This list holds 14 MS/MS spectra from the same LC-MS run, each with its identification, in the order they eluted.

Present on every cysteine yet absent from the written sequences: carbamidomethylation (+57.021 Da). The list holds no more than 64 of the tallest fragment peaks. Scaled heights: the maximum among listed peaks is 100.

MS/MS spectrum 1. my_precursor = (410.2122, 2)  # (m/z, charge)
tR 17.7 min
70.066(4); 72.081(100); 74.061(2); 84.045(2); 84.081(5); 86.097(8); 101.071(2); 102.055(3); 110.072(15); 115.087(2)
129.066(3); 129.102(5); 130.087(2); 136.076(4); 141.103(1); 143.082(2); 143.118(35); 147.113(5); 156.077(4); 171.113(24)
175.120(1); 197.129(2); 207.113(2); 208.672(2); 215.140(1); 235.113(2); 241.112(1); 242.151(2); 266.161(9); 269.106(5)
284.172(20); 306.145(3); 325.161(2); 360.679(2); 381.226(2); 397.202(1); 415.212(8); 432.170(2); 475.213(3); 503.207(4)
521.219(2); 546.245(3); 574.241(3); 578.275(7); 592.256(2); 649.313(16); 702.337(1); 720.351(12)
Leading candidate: VAAYMHK (almost certain)
Cleavages seen: 6 of 6
Identified fragments: 72.081 = Imm-V, 143.118 = a2, 171.113 = b2, 284.172 = y2, 649.313 = y5, 110.072 = Imm-H, 720.351 = y6, 266.161 = y2-H2O, 415.212 = y3, 578.275 = y4, 129.102 = y1-H2O, 84.081 = Imm-K-NH3, 269.106 = int MH, 147.113 = y1, 503.207 = int AYMH, 136.076 = Imm-Y, 306.145 = int AAY, 115.087 = int AA-CO, 432.170 = int YMH, 325.161 = y5²⁺, 360.679 = y6²⁺, 242.151 = b3, 130.087 = y1-NH3, 143.082 = int AA, 397.202 = y3-H2O, 241.112 = int MH-CO

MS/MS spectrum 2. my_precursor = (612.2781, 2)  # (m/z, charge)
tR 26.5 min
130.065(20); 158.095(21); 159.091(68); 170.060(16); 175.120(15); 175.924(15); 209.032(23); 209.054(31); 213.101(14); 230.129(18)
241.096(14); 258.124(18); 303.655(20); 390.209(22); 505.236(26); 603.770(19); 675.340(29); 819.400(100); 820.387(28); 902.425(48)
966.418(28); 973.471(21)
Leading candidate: WAM(+15.99)GSGIDQSR (almost certain)
Cleavages seen: 6 of 10
Identified fragments: 819.400 = y8, 159.091 = Imm-W, 675.340 = y6, 966.418 = y9, 505.236 = y4, 390.209 = y3, 158.095 = y1-NH3, 973.471 = y10-CH4SO, 603.770 = precursor-NH3²⁺, 258.124 = b2, 230.129 = a2, 175.120 = y1

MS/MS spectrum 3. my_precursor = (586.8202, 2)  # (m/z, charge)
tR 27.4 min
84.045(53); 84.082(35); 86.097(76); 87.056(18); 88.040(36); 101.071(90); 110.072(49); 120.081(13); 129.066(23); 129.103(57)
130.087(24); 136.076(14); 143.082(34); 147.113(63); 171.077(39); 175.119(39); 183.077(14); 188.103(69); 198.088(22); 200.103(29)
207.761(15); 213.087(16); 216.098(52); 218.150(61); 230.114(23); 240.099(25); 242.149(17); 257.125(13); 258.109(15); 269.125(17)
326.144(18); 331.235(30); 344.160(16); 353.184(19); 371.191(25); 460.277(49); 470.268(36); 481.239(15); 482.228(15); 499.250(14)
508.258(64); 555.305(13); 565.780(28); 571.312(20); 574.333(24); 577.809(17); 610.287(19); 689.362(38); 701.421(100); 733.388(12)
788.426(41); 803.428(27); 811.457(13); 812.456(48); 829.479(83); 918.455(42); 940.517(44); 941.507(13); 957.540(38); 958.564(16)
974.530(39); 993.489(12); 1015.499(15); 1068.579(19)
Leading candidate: NTQQLQELAK (almost certain)
Cleavages seen: 7 of 9
Identified fragments: 701.421 = y6, 101.071 = Imm-Q, 829.479 = y7, 86.097 = Imm-L/I, 188.103 = a2, 147.113 = y1, 218.150 = y2, 129.103 = y1-H2O, 84.045 = Imm-E-H2O, 216.098 = b2, 460.277 = y4, 812.456 = y7-NH3, 940.517 = y8-NH3, 957.540 = y8, 470.268 = y8-H2O²⁺, 84.082 = Imm-K-NH3, 331.235 = y3, 240.099 = int QE-H2O, 371.191 = int LQE, 130.087 = y1-NH3, 230.114 = int TQ, 198.088 = b2-H2O, 571.312 = y5-NH3, 353.184 = int LQE-H2O, 87.056 = a1, 326.144 = b3-H2O, 577.809 = precursor-H2O²⁺, 242.149 = int QL, 344.160 = b3, 258.109 = int QE, 499.250 = int QLQE, 257.125 = int QQ

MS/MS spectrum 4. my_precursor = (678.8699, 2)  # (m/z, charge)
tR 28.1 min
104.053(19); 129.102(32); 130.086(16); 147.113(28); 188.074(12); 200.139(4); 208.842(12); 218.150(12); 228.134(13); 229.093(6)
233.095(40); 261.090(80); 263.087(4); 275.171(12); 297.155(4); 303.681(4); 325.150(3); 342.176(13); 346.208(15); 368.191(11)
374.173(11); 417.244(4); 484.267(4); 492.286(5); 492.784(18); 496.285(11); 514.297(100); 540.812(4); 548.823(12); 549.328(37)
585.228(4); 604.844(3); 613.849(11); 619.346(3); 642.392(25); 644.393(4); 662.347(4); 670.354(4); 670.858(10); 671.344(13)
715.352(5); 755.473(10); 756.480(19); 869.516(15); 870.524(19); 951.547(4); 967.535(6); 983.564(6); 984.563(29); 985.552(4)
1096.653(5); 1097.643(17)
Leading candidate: MELNNLKPAAGAK (almost certain)
Cleavages seen: 11 of 12
Identified fragments: 514.297 = y6, 261.090 = b2, 233.095 = a2, 129.102 = y1-H2O, 147.113 = y1, 642.392 = y7, 104.053 = Imm-M, 130.086 = y1-NH3, 346.208 = y4, 869.516 = y9, 342.176 = int LNN, 228.134 = int LN, 218.150 = y2, 548.823 = y11²⁺, 275.171 = y3, 368.191 = int PAAGA, 374.173 = b3, 755.473 = y8, 983.564 = y10, 229.093 = int NN, 492.286 = y10²⁺, 715.352 = b6, 1096.653 = y11, 200.139 = y2-H2O, 297.155 = int PAAG, 670.354 = precursor-NH3²⁺, 585.228 = b5-NH3, 417.244 = y5

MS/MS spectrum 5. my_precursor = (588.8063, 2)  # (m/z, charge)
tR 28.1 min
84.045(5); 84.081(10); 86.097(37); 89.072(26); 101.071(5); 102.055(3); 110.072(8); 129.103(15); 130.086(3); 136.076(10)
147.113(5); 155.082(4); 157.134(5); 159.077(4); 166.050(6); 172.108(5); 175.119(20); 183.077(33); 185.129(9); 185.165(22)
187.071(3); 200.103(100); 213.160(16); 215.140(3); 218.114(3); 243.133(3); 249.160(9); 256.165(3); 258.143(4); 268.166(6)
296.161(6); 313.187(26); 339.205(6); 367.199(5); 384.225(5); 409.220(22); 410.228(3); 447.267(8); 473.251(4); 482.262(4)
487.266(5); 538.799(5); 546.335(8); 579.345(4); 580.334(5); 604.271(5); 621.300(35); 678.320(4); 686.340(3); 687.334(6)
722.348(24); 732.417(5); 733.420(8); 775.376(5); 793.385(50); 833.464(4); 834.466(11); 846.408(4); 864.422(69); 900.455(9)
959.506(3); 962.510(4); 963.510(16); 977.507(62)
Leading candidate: AQLAATPDAYR (almost certain)
Cleavages seen: 7 of 10 | Protein: Transposase (WI38_27675, A0A117YC94)
Identified fragments: 200.103 = b2, 864.422 = y8, 977.507 = y9, 793.385 = y7, 86.097 = Imm-L/I, 621.300 = y5, 183.077 = b2-NH3, 313.187 = b3, 722.348 = y6, 409.220 = y3, 175.119 = y1, 136.076 = Imm-Y, 185.129 = int LA, 296.161 = b3-NH3, 604.271 = y5-NH3, 157.134 = int LA-CO, 367.199 = b4-NH3, 101.071 = Imm-Q, 384.225 = b4, 775.376 = y7-H2O, 172.108 = a2, 84.045 = Imm-Q-NH3, 159.077 = int DA-CO, 846.408 = y8-H2O, 256.165 = int LAA, 187.071 = int DA

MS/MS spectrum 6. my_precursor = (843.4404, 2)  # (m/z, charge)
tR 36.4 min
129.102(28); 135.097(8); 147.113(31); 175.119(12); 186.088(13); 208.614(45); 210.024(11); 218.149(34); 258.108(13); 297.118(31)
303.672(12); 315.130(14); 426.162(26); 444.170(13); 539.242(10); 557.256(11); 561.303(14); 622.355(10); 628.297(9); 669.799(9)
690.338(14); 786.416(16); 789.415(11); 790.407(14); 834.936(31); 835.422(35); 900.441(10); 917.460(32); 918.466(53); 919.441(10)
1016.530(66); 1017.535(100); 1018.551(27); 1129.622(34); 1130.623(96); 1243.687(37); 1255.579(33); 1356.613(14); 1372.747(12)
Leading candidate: EGQELIVQVEKEER (almost certain)
Cleavages seen: 9 of 13
Identified fragments: 1016.530 = y8, 1129.622 = y9, 917.460 = y7, 297.118 = b3-H2O, 834.936 = precursor-NH3²⁺, 426.162 = b4-H2O, 690.338 = y5, 561.303 = y4, 315.130 = b3, 444.170 = b4, 175.119 = y1, 789.415 = y6, 557.256 = b5, 900.441 = y7-NH3, 539.242 = b5-H2O

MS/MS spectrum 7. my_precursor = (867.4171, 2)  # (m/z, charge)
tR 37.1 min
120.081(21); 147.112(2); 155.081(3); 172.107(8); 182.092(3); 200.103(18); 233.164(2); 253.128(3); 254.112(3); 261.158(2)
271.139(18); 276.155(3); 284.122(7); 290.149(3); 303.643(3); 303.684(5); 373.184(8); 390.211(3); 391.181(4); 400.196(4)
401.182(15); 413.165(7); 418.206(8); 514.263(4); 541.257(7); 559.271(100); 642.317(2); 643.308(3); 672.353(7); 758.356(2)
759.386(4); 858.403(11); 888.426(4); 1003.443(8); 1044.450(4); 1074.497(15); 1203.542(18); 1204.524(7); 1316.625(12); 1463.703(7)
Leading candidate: QAAFIEADESIPADEK (highly likely); else QAAFIEADDTIPADEK (less likely)
Cleavages seen: 13 of 15 | Protein: Protein translocase subunit SecA (secA, A0AAW3N8D1)
Identified fragments under the best match: 559.271 = y5, 120.081 = Imm-F, 271.139 = b3, 1203.542 = y11, 200.103 = b2, 1074.497 = y10, 401.182 = b4-NH3, 1316.625 = y12, 858.403 = precursor-H2O²⁺, 418.206 = b4, 172.107 = a2, 1003.443 = y9, 413.165 = int PADE, 541.257 = y5-H2O, 672.353 = y6, 1463.703 = y13, 284.122 = int PAD, 1044.450 = b10-H2O, 391.181 = y3, 514.263 = b5-NH3, 888.426 = y8, 400.196 = b4-H2O, 759.386 = y7, 253.128 = b3-H2O, 290.149 = int AAF, 182.092 = b2-H2O, 276.155 = y2, 254.112 = b3-NH3, 643.308 = b6-NH3, 390.211 = a4, 642.317 = b6-H2O, 261.158 = int FI, 233.164 = int FI-CO, 147.112 = y1

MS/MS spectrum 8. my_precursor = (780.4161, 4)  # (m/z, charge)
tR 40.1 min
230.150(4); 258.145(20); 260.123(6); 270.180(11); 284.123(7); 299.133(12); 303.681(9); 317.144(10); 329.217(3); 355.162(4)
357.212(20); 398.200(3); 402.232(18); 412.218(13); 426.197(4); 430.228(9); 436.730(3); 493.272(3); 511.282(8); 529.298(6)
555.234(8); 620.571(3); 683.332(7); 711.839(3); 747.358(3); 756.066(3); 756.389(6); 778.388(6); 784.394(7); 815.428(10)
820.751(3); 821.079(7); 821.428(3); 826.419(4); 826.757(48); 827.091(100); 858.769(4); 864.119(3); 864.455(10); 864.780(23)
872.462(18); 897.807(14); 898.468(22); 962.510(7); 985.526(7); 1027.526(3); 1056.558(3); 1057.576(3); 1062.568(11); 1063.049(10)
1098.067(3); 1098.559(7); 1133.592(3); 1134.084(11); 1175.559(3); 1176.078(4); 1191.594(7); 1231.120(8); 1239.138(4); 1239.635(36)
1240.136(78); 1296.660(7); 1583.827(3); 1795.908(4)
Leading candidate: TASGIVIPDAAAEKPDQGEVLAIGPGKRDDK (highly likely)
Cleavages seen: 9 of 30 | Protein: Co-chaperonin GroES (groES, Q9ZFE1)
Identified fragments: 872.462 = y8, 402.232 = a5, 412.218 = b5-H2O, 299.133 = b4-H2O, 815.428 = y7, 317.144 = b4, 430.228 = b5, 511.282 = b6-H2O, 985.526 = y9, 260.123 = b3, 529.298 = b6, 826.419 = y24³⁺, 1239.138 = y24²⁺, 1056.558 = y10, 493.272 = y9²⁺, 864.119 = y25³⁺, 436.730 = y8²⁺

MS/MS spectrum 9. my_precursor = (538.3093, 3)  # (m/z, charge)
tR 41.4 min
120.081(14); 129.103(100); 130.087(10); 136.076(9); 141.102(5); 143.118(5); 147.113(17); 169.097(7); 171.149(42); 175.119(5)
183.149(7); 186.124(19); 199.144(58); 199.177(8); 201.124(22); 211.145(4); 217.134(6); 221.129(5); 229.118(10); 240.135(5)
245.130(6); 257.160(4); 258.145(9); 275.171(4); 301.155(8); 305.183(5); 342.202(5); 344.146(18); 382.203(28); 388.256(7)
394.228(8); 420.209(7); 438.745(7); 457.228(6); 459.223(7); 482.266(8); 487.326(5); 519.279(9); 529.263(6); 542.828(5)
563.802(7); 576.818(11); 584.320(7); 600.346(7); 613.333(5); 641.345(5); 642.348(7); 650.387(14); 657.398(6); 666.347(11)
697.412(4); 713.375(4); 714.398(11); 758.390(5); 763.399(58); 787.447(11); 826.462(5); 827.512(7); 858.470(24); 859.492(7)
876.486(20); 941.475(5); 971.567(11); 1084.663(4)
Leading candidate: GKDIDILAHYVLQK (almost certain)
Cleavages seen: 11 of 13
Identified fragments: 129.103 = y1-H2O, 186.124 = b2, 344.146 = int DID, 147.113 = y1, 650.387 = y5, 714.398 = y12²⁺, 971.567 = y8, 787.447 = y6, 130.087 = y1-NH3, 136.076 = Imm-Y, 258.145 = y2-NH3, 301.155 = b3, 394.228 = y6²⁺, 482.266 = b9²⁺, 388.256 = y3, 169.097 = b2-NH3, 563.802 = b10²⁺, 600.346 = y10²⁺, 642.348 = b6, 457.228 = int DIDI, 529.263 = b5, 487.326 = y4, 542.828 = y9²⁺, 613.333 = b11²⁺, 826.462 = b8, 342.202 = int IDI, 275.171 = y2, 257.160 = y2-H2O, 1084.663 = y9

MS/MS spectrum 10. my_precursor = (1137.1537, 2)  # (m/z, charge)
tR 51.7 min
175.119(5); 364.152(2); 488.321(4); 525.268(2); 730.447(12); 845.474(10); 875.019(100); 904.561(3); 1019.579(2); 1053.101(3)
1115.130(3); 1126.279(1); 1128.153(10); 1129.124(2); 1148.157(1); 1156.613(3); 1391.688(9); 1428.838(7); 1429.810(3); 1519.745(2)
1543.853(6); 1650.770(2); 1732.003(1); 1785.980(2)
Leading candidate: APQIDPILLRPVDDLELTVR (highly likely)
Cleavages seen: 7 of 19
Identified fragments: 875.019 = y15²⁺, 730.447 = y6, 845.474 = y7, 1128.153 = precursor-H2O²⁺, 1543.853 = b14, 175.119 = y1, 488.321 = y4, 1053.101 = y18²⁺, 1156.613 = y10, 525.268 = b5, 1785.980 = b16, 1732.003 = y15-NH3

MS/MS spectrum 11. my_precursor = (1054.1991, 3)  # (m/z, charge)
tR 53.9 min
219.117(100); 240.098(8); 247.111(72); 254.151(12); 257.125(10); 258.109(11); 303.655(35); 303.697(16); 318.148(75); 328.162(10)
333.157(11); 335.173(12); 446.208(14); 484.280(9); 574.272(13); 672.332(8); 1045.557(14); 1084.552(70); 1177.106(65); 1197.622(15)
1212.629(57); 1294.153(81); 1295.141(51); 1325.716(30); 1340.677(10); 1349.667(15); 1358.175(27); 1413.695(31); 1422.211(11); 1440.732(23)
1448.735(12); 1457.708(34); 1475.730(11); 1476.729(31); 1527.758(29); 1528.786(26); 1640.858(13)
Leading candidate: M(+15.99)VAQQYAGQVEAEVLSDKIGQEFFTISR (highly likely)
Cleavages seen: 12 of 27
Identified fragments: 219.117 = a2, 1294.153 = y23²⁺, 318.148 = b3, 247.111 = b2, 1084.552 = y9, 1177.106 = y21²⁺, 1212.629 = y22²⁺, 1457.708 = y26²⁺, 1413.695 = y25-NH3²⁺, 1325.716 = y11, 1527.758 = y13, 1358.175 = y24²⁺, 1440.732 = y12, 1349.667 = y24-NH3²⁺, 1197.622 = y10, 446.208 = b4, 574.272 = b5, 1640.858 = y14, 254.151 = b3-CH4SO, 1448.735 = y26-H2O²⁺, 1422.211 = y25²⁺, 258.109 = int QE, 257.125 = int QQ, 328.162 = int AQQ, 240.098 = int QE-H2O

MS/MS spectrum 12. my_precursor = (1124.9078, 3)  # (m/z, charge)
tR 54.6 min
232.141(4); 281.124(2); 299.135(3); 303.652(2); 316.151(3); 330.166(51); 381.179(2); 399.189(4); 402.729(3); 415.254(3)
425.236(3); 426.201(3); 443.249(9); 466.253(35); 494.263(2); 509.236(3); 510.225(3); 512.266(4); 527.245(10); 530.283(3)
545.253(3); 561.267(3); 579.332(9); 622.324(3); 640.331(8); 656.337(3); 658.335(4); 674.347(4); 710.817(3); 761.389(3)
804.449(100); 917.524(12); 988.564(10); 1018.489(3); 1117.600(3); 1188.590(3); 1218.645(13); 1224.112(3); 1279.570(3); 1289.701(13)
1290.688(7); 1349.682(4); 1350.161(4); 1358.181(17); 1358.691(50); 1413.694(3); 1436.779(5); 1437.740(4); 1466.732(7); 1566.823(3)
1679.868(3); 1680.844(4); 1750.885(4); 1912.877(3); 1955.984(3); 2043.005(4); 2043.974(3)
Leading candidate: TLDLSKPATAGYLSGFANEFATEALPGALPHGR (almost certain)
Cleavages seen: 16 of 32
Identified fragments: 804.449 = y8, 330.166 = b3, 1358.691 = y27²⁺ iso1, 466.253 = y4, 1358.181 = y27²⁺, 1218.645 = b12, 1289.701 = y13, 917.524 = y9, 988.564 = y10, 443.249 = b4, 579.332 = y5, 1436.779 = y14, 512.266 = b5-H2O, 1349.682 = y27-NH3²⁺, 232.141 = y2, 1750.885 = y17, 1413.694 = y28-NH3²⁺, 1679.868 = y16, 1117.600 = y11, 316.151 = int DLS, 561.267 = int PATAGY, 530.283 = b5, 402.729 = y8²⁺, 425.236 = b4-H2O, 415.254 = a4

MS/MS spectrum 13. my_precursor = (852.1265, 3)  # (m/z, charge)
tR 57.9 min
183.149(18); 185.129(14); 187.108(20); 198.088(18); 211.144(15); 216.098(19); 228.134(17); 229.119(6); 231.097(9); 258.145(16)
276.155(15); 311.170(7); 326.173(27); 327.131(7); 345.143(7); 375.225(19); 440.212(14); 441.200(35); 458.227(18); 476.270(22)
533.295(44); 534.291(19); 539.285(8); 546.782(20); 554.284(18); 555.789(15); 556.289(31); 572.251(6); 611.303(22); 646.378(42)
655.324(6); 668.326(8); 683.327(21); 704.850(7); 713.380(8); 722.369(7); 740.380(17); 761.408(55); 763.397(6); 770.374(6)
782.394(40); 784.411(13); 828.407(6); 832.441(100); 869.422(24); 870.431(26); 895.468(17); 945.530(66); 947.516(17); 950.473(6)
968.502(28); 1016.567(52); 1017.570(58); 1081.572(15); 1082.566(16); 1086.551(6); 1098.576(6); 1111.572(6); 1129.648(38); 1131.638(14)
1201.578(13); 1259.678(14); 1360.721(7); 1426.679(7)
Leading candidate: VSPIDDIEVINTELALADLGTVEK (almost certain)
Cleavages seen: 15 of 23
Identified fragments: 832.441 = y8, 945.530 = y9, 1017.570 = y10 iso1, 761.408 = y7, 1016.567 = y10, 533.295 = y5, 646.378 = y6, 1129.648 = y11, 441.200 = int PIDD, 968.502 = b9, 326.173 = int PID, 870.431 = b8 iso1, 869.422 = b8, 476.270 = y4, 683.327 = int PIDDIE, 187.108 = b2, 375.225 = y3, 216.098 = int NT, 198.088 = int NT-H2O, 554.284 = int PIDDI, 183.149 = int PI-CO, 458.227 = int INTE, 228.134 = int IN, 740.380 = b7, 1082.566 = b10 iso1, 258.145 = y2-H2O, 276.155 = y2, 211.144 = int PI, 1081.572 = b10, 185.129 = int LA, 231.097 = int TE, 722.369 = b7-H2O, 345.143 = int NTE, 327.131 = int NTE-H2O, 950.473 = b9-H2O, 229.119 = int ID

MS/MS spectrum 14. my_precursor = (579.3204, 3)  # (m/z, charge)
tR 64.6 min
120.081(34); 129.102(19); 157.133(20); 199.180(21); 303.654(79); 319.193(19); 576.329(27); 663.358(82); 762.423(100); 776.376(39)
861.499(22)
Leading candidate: LAESVFEVVVSGTVTAK (highly likely)
Cleavages seen: 6 of 16
Identified fragments: 762.423 = y8, 663.358 = y7, 776.376 = b7, 120.081 = Imm-F, 576.329 = y6, 861.499 = y9, 157.133 = a2, 319.193 = y3, 129.102 = y1-H2O

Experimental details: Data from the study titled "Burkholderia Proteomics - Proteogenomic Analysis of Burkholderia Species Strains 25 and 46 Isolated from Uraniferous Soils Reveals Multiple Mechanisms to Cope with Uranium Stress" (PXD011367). The material is from Burkholderia sp. H5.7(2011). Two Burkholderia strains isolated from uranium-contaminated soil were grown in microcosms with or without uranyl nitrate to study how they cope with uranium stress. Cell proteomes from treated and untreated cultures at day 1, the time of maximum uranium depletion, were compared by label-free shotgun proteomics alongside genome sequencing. Conditions of this sample: strain: SRS-46; genome: SAMN08567954; material: cells; treatment: untreated (no uranium); dose: 0 µM uranium; time: 1 day; medium: 4 M medium with 0.04% yeast extract. Proteolytic enzyme: trypsin. For these measurements the instrument was Q Exactive.